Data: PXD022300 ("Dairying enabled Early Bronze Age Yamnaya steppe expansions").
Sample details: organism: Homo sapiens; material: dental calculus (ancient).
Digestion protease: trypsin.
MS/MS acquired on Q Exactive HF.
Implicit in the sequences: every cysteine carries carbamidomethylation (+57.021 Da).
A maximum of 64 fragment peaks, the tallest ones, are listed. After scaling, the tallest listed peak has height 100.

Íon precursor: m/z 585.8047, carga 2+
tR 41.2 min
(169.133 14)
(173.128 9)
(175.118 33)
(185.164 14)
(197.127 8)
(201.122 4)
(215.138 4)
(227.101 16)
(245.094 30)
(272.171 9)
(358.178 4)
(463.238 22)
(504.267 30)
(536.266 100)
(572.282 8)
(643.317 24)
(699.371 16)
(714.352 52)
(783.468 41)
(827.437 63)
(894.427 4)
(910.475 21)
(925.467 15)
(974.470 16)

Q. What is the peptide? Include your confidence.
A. VPM(ox)LAAYAYR
Certainty: almost certain

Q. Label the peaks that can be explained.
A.
| m/z | ion |
|---|---|
| 169.13 | a(2) |
| 175.12 | y(1) |
| 197.13 | b(2) |
| 245.09 | int PM(ox) |
| 358.18 | int PM(ox)L |
| 504.27 | y(9)-CH4SO++ |
| 536.27 | y(9)++ |
| 572.28 | y(4) |
| 643.32 | y(5) |
| 714.35 | y(6) |
| 827.44 | y(7) |
| 910.48 | y(8)-CH4SO |
| 974.47 | y(8) |

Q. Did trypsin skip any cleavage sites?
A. Count: 0.

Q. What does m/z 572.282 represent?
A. It is y(4) at m/z 572.282: the last 4 residues (YAYR), charge 1+.

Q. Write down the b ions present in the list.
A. b2.

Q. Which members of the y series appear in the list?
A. y1, y4, y5, y6, y7, y8 and y9.